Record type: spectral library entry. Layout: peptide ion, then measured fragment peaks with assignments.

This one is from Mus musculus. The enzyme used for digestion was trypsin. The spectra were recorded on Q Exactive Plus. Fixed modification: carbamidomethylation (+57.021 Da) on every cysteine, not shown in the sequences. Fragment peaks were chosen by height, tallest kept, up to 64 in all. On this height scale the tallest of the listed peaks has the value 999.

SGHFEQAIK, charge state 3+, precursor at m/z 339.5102
* 86.097 Th, 999 L/I immonium
* 147.113 Th, 949 y1
* 201.123 Th, 661
* 450.281 Th, 611
* 130.086 Th, 599 y1-NH3
* 84.045 Th, 598 E-H2O immonium
* 120.081 Th, 588 F immonium
* 129.102 Th, 550 y1-H2O
* 195.087 Th, 523 internal GH
* 84.081 Th, 500 K-NH3 immonium
* 110.071 Th, 483 H immonium
* 282.119 Th, 457 b3
* 442.264 Th, 293 y4-NH3
* 136.075 Th, 264
* 331.233 Th, 242 y3
* 102.055 Th, 235 E immonium
* 260.196 Th, 226 y2
* 157.133 Th, 220 internal AI-CO
* 167.092 Th, 194 internal GH-CO
* 322.186 Th, 189
* 178.061 Th, 165
* 101.071 Th, 146 Q immonium
* 558.230 Th, 145 b5
* 264.109 Th, 144 b3-H2O
* 516.312 Th, 128
* 429.186 Th, 123 b4
* 553.297 Th, 103
* 401.193 Th, 102 a4
* 682.353 Th, 82
* 342.154 Th, 75 internal GHF
* 735.401 Th, 72 y6
* 129.066 Th, 48
* 175.119 Th, 48
* 72.081 Th, 47
* 97.441 Th, 46
* 285.132 Th, 42 internal HF
* 719.380 Th, 41
* 441.279 Th, 40 y4-H2O
* 130.049 Th, 39
* 402.273 Th, 38
* 575.256 Th, 37
* 456.732 Th, 35 y8-NH3^2
* 540.219 Th, 35 b5-H2O
* 282.185 Th, 34
* 471.197 Th, 34 internal GHFE
* 443.203 Th, 34
* 84.040 Th, 34
* 126.055 Th, 33
* 653.262 Th, 32
* 278.114 Th, 32
* 303.206 Th, 31
* 718.374 Th, 30 y6-NH3
* 459.186 Th, 28
* 670.299 Th, 27
* 185.127 Th, 27 internal AI
* 136.066 Th, 27
* 88.040 Th, 26
* 686.273 Th, 26
* 530.230 Th, 26 a5
* 866.493 Th, 26
* 101.107 Th, 25 K immonium
* 182.093 Th, 25
* 235.144 Th, 25
Match probability: 99%

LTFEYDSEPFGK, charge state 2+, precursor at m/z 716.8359
* 448.255 Th, 999 y4
* 120.081 Th, 944 F immonium
* 942.417 Th, 533 y8
* 249.123 Th, 427 internal TF
* 187.144 Th, 418 a2
* 877.480 Th, 379
* 215.139 Th, 286 b2
* 277.118 Th, 279 internal FE
* 664.329 Th, 231 y6
* 204.134 Th, 227 y2
* 1071.466 Th, 223 y9
* 185.128 Th, 217
* 779.360 Th, 208 y7
* 344.196 Th, 205 b3-H2O
* 221.128 Th, 198 internal TF-CO
* 136.076 Th, 196 Y immonium
* 806.445 Th, 189
* 990.565 Th, 185
* 1218.539 Th, 167 y10
* 142.123 Th, 166
* 1072.453 Th, 152
* 157.133 Th, 150
* 197.128 Th, 139 b2-H2O
* 304.162 Th, 139
* 258.109 Th, 135
* 329.145 Th, 134
* 442.229 Th, 125
* 240.097 Th, 115
* 592.310 Th, 113
* 129.102 Th, 112 y1-H2O
* 864.415 Th, 93
* 147.113 Th, 87 y1
* 169.134 Th, 84
* 314.172 Th, 84
* 201.087 Th, 80
* 430.244 Th, 79 y4-H2O
* 351.202 Th, 76 y3
* 102.055 Th, 74 E immonium
* 302.149 Th, 69 internal PFG
* 705.395 Th, 67
* 175.119 Th, 65
* 101.071 Th, 43
* 577.295 Th, 42 y5
* 233.164 Th, 42
* 130.086 Th, 40 y1-NH3
* 152.107 Th, 39
* 129.065 Th, 37
* 432.281 Th, 36
* 331.197 Th, 36
* 244.165 Th, 34
* 1118.607 Th, 33
* 378.166 Th, 33 internal TFE
* 231.114 Th, 33 internal TF-H2O
* 353.184 Th, 33
* 186.090 Th, 32
* 1320.573 Th, 32 y11 M+1
* 589.298 Th, 32
* 1348.615 Th, 32
* 217.132 Th, 30
* 1053.451 Th, 30 y9-H2O
* 559.289 Th, 29 y5-H2O
* 1319.568 Th, 29 y11
* 125.107 Th, 29
* 186.124 Th, 28 y2-H2O
Match probability: 99%